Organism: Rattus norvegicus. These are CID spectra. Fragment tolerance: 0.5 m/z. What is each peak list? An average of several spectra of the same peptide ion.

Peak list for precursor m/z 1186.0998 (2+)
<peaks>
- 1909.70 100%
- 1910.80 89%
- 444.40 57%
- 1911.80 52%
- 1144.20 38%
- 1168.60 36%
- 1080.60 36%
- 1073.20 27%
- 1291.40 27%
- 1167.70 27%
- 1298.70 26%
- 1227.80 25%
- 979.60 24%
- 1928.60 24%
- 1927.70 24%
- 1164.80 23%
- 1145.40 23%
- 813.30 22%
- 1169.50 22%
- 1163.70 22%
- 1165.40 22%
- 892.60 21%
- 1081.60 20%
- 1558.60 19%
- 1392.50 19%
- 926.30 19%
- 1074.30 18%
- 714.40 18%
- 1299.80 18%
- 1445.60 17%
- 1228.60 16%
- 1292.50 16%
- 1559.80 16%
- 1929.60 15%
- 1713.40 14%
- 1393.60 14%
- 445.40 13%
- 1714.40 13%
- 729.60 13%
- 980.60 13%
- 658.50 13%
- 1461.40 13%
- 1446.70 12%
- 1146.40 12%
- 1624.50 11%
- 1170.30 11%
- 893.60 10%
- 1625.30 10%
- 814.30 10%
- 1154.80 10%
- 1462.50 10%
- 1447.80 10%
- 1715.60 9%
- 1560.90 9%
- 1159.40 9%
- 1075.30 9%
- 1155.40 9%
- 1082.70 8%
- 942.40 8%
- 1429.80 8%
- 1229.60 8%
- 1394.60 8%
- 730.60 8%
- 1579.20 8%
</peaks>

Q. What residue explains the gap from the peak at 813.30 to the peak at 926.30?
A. The peaks are 113.00 apart, matching leucine or isoleucine (L/I) with residue mass 113.08.

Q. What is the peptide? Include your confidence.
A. Q(-17.03)LMDNEVLM(+15.99)AFTSYATIILAK (prob. 98%)

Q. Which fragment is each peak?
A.
444.40,y4
445.40,y4 13C
658.50,y6
714.40,b6 or y13-H2O(2+)
729.60,y7
730.60,y7 13C
813.30,b7
814.30,b7 13C
892.60,y8
893.60,y8 13C
926.30,b8
979.60,y9
980.60,y9 13C
1073.20,b9
1074.30,b9 13C
1080.60,y10
1081.60,y10 13C
1144.20,b10
1227.80,y11
1291.40,b11
1292.50,b11 13C
1298.70,y12
1299.80,y12 13C
1392.50,b12
1393.60,b12 13C
1445.60,y13
1446.70,y13 13C
1558.60,y14
1909.70,b17-H2O
1910.80,b17-H2O 13C
1927.70,b17
1928.60,b17 13C